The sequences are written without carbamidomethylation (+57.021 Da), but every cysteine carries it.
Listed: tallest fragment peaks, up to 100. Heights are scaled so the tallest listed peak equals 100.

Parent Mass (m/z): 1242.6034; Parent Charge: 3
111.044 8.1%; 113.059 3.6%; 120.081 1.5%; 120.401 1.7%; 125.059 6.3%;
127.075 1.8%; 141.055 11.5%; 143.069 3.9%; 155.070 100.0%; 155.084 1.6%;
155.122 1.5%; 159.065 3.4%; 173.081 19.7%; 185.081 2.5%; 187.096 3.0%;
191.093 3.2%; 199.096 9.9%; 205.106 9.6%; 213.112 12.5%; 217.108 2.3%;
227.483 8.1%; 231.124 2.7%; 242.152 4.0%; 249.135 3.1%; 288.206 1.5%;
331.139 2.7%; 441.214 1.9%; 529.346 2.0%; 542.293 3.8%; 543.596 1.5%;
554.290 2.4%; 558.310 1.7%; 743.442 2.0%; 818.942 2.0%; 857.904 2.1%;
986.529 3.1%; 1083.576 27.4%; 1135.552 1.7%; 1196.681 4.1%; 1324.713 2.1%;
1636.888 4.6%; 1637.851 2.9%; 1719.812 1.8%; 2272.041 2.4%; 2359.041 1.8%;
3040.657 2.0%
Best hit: IQFSVEMCFDNQVSLGFSPSQQLPGADVDLQLR - probable, 90%
Molecular formula: C163H253N43O53S2; Matched intensity: 19%; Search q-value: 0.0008; Neutral mass: 3724.788 Da
Labelled peaks: 1083.576 (y10); 1636.888 (y15); 1196.681 (y11); 242.152 (b2); 542.293 (y10^2+); 986.529 (y9); 1324.713 (y12); 529.346 (y4); 743.442 (y6); 818.942 (y15^2+); 120.081 (imm F); 288.206 (y2)

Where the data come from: The origin of the sample is Bos taurus. The study follows how the rumen epithelium of dairy calves changes in protein make-up from birth to after weaning. Male Holstein calves were sampled at day 0, 30, 60 and 90 of age, five per age. Their rumen epithelium was profiled by label-free shotgun proteomics. The sample: strain: Holstein; material: rumen epithelium. Enzymatic digestion was performed using trypsin. Instrument and fragmentation method: Q Exactive HF, HCD.